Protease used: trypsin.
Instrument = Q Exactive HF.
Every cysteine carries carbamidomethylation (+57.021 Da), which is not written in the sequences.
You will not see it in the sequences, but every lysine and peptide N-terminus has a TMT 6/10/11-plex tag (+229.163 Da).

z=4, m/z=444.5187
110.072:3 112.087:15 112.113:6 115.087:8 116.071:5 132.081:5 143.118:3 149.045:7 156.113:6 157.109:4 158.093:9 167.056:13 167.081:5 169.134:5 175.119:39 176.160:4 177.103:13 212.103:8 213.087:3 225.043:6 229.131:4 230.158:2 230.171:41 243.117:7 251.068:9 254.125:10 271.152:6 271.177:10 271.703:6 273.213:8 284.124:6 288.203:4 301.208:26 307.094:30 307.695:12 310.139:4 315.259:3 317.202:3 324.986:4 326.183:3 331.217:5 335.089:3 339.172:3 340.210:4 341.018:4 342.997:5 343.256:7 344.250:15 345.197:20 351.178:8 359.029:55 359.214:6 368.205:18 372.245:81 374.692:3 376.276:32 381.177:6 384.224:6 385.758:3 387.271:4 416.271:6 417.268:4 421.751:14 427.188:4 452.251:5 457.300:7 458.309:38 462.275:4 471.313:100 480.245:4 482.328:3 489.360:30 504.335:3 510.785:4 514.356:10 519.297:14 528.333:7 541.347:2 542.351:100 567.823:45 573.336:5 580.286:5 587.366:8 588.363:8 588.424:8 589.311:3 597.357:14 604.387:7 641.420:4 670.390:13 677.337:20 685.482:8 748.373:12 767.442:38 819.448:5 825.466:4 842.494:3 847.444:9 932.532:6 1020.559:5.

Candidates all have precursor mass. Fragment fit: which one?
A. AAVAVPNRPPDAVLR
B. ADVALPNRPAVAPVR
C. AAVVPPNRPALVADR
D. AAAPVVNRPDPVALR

AAVAVPNRPPDAVLR, labeled A. b and y ions matched to peaks: 16 for A, 4 for B, 5 for C and 10 for D.

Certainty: firm, 99%
Marked peaks:
immonium R-NH3: 112.087
y_1-H2O: 157.109
y_1-NH3: 158.093
y_1: 175.119
PN internal: 212.103
PD internal: 213.087
intact tag: 230.171
NR internal: 271.152
y_2-NH3: 271.177
a_1: 273.213
PDA internal: 284.124
y_2: 288.203
b_1: 301.208
PPD internal: 310.139
a_2: 344.250
PNR internal: 368.205
b_2: 372.245
PPDA internal: 381.177
y_7 2+: 384.224
y_3: 387.271
y_4: 458.309
y_8 2+: 462.275
b_3: 471.313
PPDAV internal: 480.245
y_9-NH3 2+: 510.785
a_4: 514.356
y_9 2+: 519.297
b_4: 542.351
y_10 2+: 567.823
y_5: 573.336
b_5: 641.420
y_6: 670.390
PNRPPD internal: 677.337
y_7: 767.442
y_9-NH3: 1020.559